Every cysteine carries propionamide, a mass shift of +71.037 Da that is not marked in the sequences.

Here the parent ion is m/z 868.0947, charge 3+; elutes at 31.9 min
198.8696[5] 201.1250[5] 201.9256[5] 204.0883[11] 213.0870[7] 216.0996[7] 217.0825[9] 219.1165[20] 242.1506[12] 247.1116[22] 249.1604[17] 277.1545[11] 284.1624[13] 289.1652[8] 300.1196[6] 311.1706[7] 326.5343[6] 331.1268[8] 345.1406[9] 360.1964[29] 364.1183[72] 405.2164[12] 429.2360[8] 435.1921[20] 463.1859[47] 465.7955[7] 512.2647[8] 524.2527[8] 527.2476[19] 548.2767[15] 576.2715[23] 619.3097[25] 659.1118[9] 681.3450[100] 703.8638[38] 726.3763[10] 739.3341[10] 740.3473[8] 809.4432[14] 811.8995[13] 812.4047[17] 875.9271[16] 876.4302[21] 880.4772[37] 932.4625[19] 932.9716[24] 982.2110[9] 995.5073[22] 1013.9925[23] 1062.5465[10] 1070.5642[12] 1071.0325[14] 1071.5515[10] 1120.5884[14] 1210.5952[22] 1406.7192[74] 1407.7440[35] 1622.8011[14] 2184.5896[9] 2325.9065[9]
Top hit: SEM(+15.99)VLYIQSEPVSQDAKPTGHNR [99%]
Calculated monoisotopic mass: 2601.2493 Da
Mass error: +5.0 ppm
Share of listed intensity explained: 77%
Backbone bonds with an ion: 14 of 22
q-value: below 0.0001
From protein: Supervillin (SVIL, O95425)
Taxon: Homo sapiens
Explained peaks: 289.17 y2; 681.35 y6; 809.44 y7; 880.48 y8; 995.51 y9; 1210.60 y11; 1406.72 y13; 703.86 y13++; 1622.80 y15; 811.90 y15++; 875.93 y16++; 932.46 y17++; 1013.99 y18++; 217.08 b2; 364.12 b3; 463.19 b4; 576.27 b5; 739.33 b6; 300.12 b3-CH4SO; 435.19 a4; 548.28 a5; 216.10 int. QS; 219.12 int. M(+15.99)V-CO; 242.15 int. IQ; 247.11 int. M(+15.99)V; 249.16 int. LY-CO; 277.15 int. LY; 284.16 int. PVS; 331.13 int. SQD; 345.14 int. QSE; 360.20 int. M(+15.99)VL; 405.22 int. YIQ; 527.25 int. PVSQD; 812.40 y15++ isotope; 876.43 y16++ isotope; 932.97 y17++ isotope

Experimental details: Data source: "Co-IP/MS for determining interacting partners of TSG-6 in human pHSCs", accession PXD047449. This one is from Homo sapiens. Conditions of this sample: material: primary hepatic stellate cells; treatment: vehicle (PBS); time: 1 h; extract: anti-His tag co-immunoprecipitation. Digestion protease: trypsin. Spectra from Orbitrap Fusion, fragmentation method HCD.